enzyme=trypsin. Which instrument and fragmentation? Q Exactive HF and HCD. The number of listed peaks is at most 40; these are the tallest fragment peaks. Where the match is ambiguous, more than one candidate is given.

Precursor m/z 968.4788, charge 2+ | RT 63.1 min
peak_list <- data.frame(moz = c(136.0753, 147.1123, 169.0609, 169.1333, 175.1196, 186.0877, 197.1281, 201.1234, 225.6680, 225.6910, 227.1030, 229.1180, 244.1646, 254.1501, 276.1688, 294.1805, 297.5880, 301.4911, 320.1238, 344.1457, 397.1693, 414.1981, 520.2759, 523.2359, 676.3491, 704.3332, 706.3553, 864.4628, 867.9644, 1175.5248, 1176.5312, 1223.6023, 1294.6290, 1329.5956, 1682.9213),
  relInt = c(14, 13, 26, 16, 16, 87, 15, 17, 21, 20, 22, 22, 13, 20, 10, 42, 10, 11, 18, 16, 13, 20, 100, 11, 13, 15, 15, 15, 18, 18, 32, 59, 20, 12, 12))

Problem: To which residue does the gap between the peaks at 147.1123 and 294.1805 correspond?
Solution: They sit 147.0682 apart, and that matches phenylalanine (F) (residue mass 147.0684).

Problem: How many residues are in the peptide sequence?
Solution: Number of residues: 17.

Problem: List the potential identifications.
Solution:
* GQIDLDAPVGTYWPEFK, probability 99%

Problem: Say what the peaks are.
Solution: 147.1123 = y1; 294.1805 = y2; 520.2759 = y4; 706.3553 = y5; 1223.6023 = y10; 186.0877 = b2; 414.1981 = b4; 276.1688 = y2-18; 169.0609 = b2-17; 397.1693 = b4-17; 169.1333 = int. PV-28; 197.1281 = int. PV; 201.1234 = int. ID-28; 227.1030 = int. PE; 229.1180 = int. ID; 254.1501 = int. PVG; 344.1457 = int. DLD; 136.0753 = imm Y

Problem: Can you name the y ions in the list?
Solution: y1, y2, y4, y5 and y10.

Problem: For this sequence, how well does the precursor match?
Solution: Taking 968.4780 as the calculated m/z, the error equals +0.8 ppm.